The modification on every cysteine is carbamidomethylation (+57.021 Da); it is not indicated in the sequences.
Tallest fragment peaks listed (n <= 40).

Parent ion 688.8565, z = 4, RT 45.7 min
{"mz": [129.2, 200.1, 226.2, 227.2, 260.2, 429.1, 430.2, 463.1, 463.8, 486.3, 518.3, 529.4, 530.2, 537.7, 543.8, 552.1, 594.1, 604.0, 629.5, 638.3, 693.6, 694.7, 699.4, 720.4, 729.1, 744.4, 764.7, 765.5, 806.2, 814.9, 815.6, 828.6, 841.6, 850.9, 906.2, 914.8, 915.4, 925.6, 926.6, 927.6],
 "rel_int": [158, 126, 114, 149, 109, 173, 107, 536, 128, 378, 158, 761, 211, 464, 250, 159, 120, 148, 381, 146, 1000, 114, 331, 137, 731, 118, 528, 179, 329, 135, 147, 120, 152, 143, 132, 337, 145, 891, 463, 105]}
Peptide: KPADARPDYTAAQAATAQPEGLPASVR (prob. 90%)
Modified residues: none; Formula: C118H190N36O40; Calculated mass: 2751.3940 Da; Explained intensity: 67%; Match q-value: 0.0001
Fragment matches:
693.6 → b13^2
925.6 → y9
529.4 → y5
729.1 → b14^2
764.7 → b15^2
926.6 → y9 13C
629.5 → b12^2
486.3 → b14^3
914.8 → b18^2
699.4 → y7
806.2 → b16-18^2
543.8 → b16^3
530.2 → y5 13C
841.6 → b17-18^2
850.9 → b17^2
814.9 → b16^2
828.6 → y8
594.1 → b11^2
226.2 → b2

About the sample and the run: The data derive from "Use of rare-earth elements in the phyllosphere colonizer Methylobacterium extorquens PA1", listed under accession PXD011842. Organism(s): Methylorubrum extorquens PA1. Experimental condition: strain: PA1; material: bacterial cells. The protease used was trypsin. MS instrument: Orbitrap Fusion | fragmentation: HCD. Fragments were measured at unit resolution, so match them within 0.5 m/z.